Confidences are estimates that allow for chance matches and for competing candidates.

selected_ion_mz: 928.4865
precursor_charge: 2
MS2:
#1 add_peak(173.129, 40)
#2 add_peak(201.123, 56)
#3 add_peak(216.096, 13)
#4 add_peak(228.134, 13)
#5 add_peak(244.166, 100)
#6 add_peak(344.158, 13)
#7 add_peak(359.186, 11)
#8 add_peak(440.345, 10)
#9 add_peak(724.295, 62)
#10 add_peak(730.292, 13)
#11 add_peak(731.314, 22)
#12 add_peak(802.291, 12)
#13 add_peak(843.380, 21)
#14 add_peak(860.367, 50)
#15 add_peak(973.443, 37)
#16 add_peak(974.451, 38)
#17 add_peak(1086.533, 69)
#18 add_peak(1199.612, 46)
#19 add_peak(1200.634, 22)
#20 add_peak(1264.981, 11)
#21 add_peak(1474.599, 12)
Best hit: SLINTQLLLEENEDPK - good; else SLINTQILLEENEDPK - speculative
Elemental formula: C80H134N20O30
Calculated mass: 1854.9575 Da
Intensity explained: 76%
Backbone bonds with an ion: 8 of 15
Precursor neutral mass: 1854.958 Da
Residues the ladder does not order: S1-L2, I3-Q6, E11-E13, P15-K16
Fragment matches for the first candidate: 173.13 -> a2 | 201.12 -> b2 | 216.10 -> NT internal | 228.13 -> IN internal | 244.17 -> y2 | 344.16 -> NTQ internal | 359.19 -> y3 | 731.31 -> y6 | 860.37 -> y7 | 973.44 -> y8 | 974.45 -> y8 M+1 | 1086.53 -> y9 | 1199.61 -> y10

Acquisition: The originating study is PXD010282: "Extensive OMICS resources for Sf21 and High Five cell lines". Species listed for the study: Spodoptera frugiperda and Trichoplusia ni. The digest was prepared with trypsin. Fragment peaks have been charge-reduced to 1+ wherever their charge could be determined.